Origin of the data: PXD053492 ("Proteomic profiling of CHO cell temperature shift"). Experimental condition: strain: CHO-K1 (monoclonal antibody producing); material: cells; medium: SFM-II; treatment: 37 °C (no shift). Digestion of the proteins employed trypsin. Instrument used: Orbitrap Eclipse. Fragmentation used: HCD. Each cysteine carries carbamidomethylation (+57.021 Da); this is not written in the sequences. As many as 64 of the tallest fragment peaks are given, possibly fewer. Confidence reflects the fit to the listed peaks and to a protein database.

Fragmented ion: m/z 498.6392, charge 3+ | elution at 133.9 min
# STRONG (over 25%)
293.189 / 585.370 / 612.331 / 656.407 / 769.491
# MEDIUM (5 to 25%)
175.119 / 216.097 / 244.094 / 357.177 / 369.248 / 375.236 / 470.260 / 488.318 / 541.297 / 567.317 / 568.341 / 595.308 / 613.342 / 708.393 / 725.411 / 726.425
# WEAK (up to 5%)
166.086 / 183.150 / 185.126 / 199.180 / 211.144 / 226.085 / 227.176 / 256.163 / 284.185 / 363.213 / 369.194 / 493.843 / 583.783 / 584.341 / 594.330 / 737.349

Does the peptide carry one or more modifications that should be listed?
Nope.

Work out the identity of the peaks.
175.119 = y1, 183.150 = int PL-CO, 185.126 = int LA, 199.180 = int IL-CO, 211.144 = int PL, 216.097 = a2, 227.176 = int IL, 244.094 = b2, 256.163 = int LAA, 284.185 = y5-H2O²⁺, 293.189 = y5²⁺, 357.177 = b3, 369.248 = int ILAA, 375.236 = y3, 470.260 = b4, 488.318 = y4, 541.297 = b5, 568.341 = y5-NH3, 584.341 = a6, 585.370 = y5, 595.308 = b6-NH3, 612.331 = b6, 656.407 = y6, 708.393 = b7-NH3, 725.411 = b7, 769.491 = y7

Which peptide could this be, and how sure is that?
  NEILAAILAPLTVR (very strong)

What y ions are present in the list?
y1, y3, y4, y5, y6 and y7.

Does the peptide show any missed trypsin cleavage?
No, none.

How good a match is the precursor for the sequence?
The expected m/z is 498.6398, making the error -1.3 ppm.